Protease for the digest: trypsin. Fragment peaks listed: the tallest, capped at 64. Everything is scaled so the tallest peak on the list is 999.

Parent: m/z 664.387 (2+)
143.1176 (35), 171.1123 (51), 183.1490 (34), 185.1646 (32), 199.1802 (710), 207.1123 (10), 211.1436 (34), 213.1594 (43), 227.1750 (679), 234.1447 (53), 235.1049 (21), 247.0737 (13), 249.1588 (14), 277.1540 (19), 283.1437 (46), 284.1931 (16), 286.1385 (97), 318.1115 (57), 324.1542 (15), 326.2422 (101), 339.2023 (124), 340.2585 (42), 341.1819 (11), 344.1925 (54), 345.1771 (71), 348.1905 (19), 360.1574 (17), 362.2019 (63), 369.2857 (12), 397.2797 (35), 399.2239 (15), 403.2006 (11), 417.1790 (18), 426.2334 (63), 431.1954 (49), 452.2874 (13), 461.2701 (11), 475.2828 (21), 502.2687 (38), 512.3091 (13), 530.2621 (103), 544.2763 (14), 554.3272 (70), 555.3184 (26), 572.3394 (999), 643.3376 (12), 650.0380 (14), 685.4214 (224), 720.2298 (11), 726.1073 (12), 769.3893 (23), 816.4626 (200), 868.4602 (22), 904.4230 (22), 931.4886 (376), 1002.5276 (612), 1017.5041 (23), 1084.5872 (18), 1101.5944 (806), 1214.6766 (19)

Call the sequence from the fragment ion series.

The precursor has m/z 664.387 and charge 2+, which gives a neutral mass of 1326.759 Da.

y series, C-terminal residue first, counted from water plus a proton (19.018):
y2 234.1447: +215.1269 = tentatively K + S, order unknown
y3 362.2019: +128.0572 = Q
y4 475.2828: +113.0809 = L/I
y5 572.3394: +97.0566 = P
y6 685.4214: +113.0820 = L/I
y7 816.4626: +131.0412 = M
y8 931.4886: +115.0260 = a mass that would fit D
y9 1002.5276: +71.0390 = A
y10 1101.5944: +99.0668 = V
y11 1214.6766: +113.0822 = L/I
Final y -> MH+: 113.09 = L/I

For the b series, read from the N-terminus and start from a proton (1.007):
b2 227.1750: +226.1677 = a mass that would fit L/I + L/I
b3 326.2422: +99.0672 = V
b4 397.2797: +71.0375 = A
b5 512.3091: +115.0294 = a mass that would fit D

Together the steps give LLVA(115.0294 Da)MLPLQ(215.1269 Da), with each open stretch written as its mass. Read L as L or I.

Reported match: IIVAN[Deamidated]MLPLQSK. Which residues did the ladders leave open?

- N[Deamidated]: calculated 115.027, observed 115.0294
- SK: calculated 215.127, observed 215.1269
Peptide mass: 1326.758 Da (calculated).

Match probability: 0.99
Annotated peaks: y5 at 572.3394, y10 at 1101.5944, a2 at 199.1802, b2 at 227.1750, y9 at 1002.5276, y8 at 931.4886, y6 at 685.4214, y7 at 816.4626, int. PLQ at 339.2023, b3 at 326.2422, int. VAN[Deamidated] at 286.1385, y3-NH3 at 345.1771, y5-H2O at 554.3272, y3 at 362.2019, int. PLQS at 426.2334, int. AN[Deamidated]M at 318.1115, y3-H2O at 344.1925, y2 at 234.1447, int. VA at 171.1123, int. AN[Deamidated]ML at 431.1954, int. IV at 213.1594, b4 at 397.2797, int. VA-CO at 143.1176, int. LP-CO at 183.1490, int. LP at 211.1436, int. IV-CO at 185.1646, y5-NH3 at 555.3184, y4 at 475.2828, y11 at 1214.6766, int. VAN[Deamidated]M at 417.1790, int. N[Deamidated]ML at 360.1574, int. IVAN[Deamidated] at 399.2239, int. N[Deamidated]M at 247.0737, int. LPLQ at 452.2874, b5 at 512.3091, a4 at 369.2857